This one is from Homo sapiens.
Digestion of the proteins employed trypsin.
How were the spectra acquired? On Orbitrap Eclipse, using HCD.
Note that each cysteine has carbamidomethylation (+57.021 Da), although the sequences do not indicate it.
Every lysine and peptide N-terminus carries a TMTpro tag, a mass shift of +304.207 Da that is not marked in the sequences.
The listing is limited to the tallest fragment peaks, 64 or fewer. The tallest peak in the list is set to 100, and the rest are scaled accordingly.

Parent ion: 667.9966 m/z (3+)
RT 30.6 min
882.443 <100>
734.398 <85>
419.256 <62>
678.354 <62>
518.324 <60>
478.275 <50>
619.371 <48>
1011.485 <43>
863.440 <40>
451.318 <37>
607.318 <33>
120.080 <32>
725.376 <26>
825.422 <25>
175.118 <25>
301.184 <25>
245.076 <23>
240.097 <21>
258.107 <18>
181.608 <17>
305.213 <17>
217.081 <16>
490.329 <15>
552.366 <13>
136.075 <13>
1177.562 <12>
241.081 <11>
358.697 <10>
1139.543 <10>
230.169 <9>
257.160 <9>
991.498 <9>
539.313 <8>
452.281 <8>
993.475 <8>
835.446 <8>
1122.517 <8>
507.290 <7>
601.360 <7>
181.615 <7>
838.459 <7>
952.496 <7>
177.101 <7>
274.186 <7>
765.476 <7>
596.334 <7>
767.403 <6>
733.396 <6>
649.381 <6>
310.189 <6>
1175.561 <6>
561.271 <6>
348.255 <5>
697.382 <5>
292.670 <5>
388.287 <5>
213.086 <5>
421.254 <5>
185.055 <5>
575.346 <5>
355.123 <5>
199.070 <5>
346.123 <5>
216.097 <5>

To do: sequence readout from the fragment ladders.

The precursor ion at m/z 667.9966 carries charge 3+, so its neutral mass is 2000.968 Da.

Take water plus a proton (19.018) as the start and read the y series from the C-terminus:
y1 175.118: +156.100 = R
y2 274.186: +99.068 = V
y3 421.254: +147.068 = F
y4 478.275: +57.021 = G
y5 607.318: +129.043 = E
y6 678.354: +71.036 = A
y7 825.422: +147.068 = F
y8 882.443: +57.021 = G
y9 1011.485: +129.042 = E
y10 1139.543: +128.058 = Q
Delta mass, final y ion to intact peptide (MH+): 862.43 = a stretch of undetermined residues

The b-ion series, read from the N-terminus, with a start of 1.007 (one proton):
b1 419.256: +418.249 = N with the terminal +304.21
b2 518.324: +99.068 = V
b3 619.371: +101.047 = T
b4 734.398: +115.027 = D
b5 863.440: +129.042 = E
b6 991.498: +128.058 = Q
b(n) 1177.562: +186.064 = maybe W, or A + D, or E + G; order not shown

NVTDEQEGFAEGFVR is the matched peptide, and its calculated mass is 2000.976 Da.

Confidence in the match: 0.99
Peaks accounted for: 120.080 is imm. F, 175.118 is y_1, 199.070 is internal-TD-H2O, 217.081 is internal-TD, 240.097 is internal-EQ-H2O, 245.076 is internal-DE, 257.160 is y_2-NH3, 258.107 is internal-EQ, 274.186 is y_2, 305.213 is tag ion, 346.123 is internal-TDE, 419.256 is b_1, 421.254 is y_3, 478.275 is y_4, 490.329 is a_2, 518.324 is b_2, 561.271 is y_10-H2O 2+, 601.360 is b_3-H2O, 607.318 is y_5, 619.371 is b_3, 678.354 is y_6, 734.398 is b_4, 825.422 is y_7, 835.446 is a_5, 863.440 is b_5, 882.443 is y_8, 991.498 is b_6, 993.475 is y_9-H2O, 1011.485 is y_9, 1122.517 is y_10-NH3, 1139.543 is y_10, 1177.562 is b_8